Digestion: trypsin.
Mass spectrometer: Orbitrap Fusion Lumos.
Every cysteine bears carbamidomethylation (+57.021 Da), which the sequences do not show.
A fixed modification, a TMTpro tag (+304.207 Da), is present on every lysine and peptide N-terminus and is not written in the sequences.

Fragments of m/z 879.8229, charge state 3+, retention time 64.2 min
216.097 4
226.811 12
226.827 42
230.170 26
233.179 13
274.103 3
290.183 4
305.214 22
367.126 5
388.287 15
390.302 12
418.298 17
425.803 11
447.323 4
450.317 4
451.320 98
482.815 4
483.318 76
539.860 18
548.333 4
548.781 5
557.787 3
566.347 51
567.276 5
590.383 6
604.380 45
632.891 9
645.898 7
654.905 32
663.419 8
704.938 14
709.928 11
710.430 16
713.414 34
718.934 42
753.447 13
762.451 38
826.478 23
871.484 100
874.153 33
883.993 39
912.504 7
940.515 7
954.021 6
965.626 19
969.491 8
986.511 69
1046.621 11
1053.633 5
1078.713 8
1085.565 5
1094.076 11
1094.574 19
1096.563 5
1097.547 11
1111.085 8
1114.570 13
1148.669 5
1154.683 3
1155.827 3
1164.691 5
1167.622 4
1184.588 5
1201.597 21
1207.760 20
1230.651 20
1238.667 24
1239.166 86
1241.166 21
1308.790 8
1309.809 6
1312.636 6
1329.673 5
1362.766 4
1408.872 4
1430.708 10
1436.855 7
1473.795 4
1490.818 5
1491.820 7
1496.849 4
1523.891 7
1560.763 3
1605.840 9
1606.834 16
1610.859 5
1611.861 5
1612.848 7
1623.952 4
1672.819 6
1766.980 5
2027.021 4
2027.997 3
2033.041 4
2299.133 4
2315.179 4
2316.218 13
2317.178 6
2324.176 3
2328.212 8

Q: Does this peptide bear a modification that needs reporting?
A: Nope.

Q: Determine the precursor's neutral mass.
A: 2636.447 Da, obtained as 3 × (m/z − 1.00728).

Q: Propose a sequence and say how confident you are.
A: LKDLETQSQDGTFDK
How sure: very high, 99%

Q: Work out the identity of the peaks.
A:
* 451.320 = y1
* 566.347 = y2
* 713.414 = y3
* 871.484 = y5
* 986.511 = y6
* 1114.570 = y7
* 557.787 = y7^2+
* 1201.597 = y8
* 1430.708 = y10
* 418.298 = b1
* 425.803 = b2^2+
* 965.626 = b3
* 483.318 = b3^2+
* 1078.713 = b4
* 539.860 = b4^2+
* 1207.760 = b5
* 604.380 = b5^2+
* 1308.790 = b6
* 654.905 = b6^2+
* 1436.855 = b7
* 718.934 = b7^2+
* 1523.891 = b8
* 762.451 = b8^2+
* 826.478 = b9^2+
* 1766.980 = b10
* 883.993 = b10^2+
* 912.504 = b11^2+
* 1094.076 = b14^2+
* 548.333 = y2-H2O
* 969.491 = y6-NH3
* 1096.563 = y7-H2O
* 1097.547 = y7-NH3
* 548.781 = y7-H2O^2+
* 1312.636 = y9-NH3
* 645.898 = b6-H2O^2+
* 709.928 = b7-H2O^2+
* 753.447 = b8-H2O^2+
* 954.021 = b12-H2O^2+
* 1085.565 = b14-NH3^2+
* 390.302 = a1
* 1408.872 = a7
* 874.153 = prec-NH3^3+
* 216.097 = int QS
* 274.103 = int DGT
* 305.214 = whole tag
* 710.430 = b7-H2O^2+ isotope
* 1094.574 = b14^2+ isotope